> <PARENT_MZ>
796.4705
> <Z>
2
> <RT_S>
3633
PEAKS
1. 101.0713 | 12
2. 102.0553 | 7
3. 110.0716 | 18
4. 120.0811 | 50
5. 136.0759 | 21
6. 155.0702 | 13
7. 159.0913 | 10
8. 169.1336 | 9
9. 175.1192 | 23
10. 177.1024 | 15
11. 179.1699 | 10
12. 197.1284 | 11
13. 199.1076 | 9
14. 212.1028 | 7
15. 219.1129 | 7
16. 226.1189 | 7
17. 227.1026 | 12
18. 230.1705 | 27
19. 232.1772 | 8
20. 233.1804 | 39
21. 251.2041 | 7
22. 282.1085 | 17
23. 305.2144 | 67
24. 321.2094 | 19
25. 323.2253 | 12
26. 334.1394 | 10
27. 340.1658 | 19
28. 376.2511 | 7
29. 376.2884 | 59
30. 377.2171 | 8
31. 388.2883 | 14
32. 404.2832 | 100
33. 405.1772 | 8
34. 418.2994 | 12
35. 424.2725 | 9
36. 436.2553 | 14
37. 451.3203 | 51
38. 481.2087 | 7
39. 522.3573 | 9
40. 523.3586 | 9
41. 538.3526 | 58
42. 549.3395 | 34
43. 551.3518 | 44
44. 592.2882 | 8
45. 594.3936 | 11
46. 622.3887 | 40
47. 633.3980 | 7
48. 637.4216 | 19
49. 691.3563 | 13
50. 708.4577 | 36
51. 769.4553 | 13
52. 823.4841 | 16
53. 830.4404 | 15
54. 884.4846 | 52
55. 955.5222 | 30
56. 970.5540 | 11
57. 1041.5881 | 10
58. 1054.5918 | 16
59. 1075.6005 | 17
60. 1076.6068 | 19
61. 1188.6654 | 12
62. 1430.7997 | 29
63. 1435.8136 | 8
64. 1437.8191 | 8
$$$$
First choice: [TMTpro]-VFAFDAVSK[TMTpro] (99%)
Monoisotopic mass: 1590.9267 Da | Intensity explained: 57% | Protein: Probable E3 ubiquitin-protein ligase IRF2BPL (IRF2BPL, Q9H1B7) | Location: 402-410 | Neutral mass: 1590.926 Da | Stretches of unproven order: none
Labelled peaks:
  120.0811 imm. F
  219.1129 int FA
  305.2144 cleaved tag
  334.1394 int AFD
  376.2884 a1
  404.2832 b1
  405.1772 int AFDA
  451.3203 y1
  481.2087 int FAFD
  523.3586 a2
  538.3526 y2
  551.3518 b2
  594.3936 a3
  622.3887 b3
  637.4216 y3
  708.4577 y4
  769.4553 b4
  823.4841 y5
  884.4846 b5
  955.5222 b6
  970.5540 y6
  1041.5881 y7
  1054.5918 b7
  1188.6654 y8

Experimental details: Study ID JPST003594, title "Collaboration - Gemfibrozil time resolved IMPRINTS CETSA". Organism of origin: Homo sapiens. The sample: strain: PC3; fraction: 18. Digestion protease: trypsin. Run on Q Exactive, fragmented with HCD.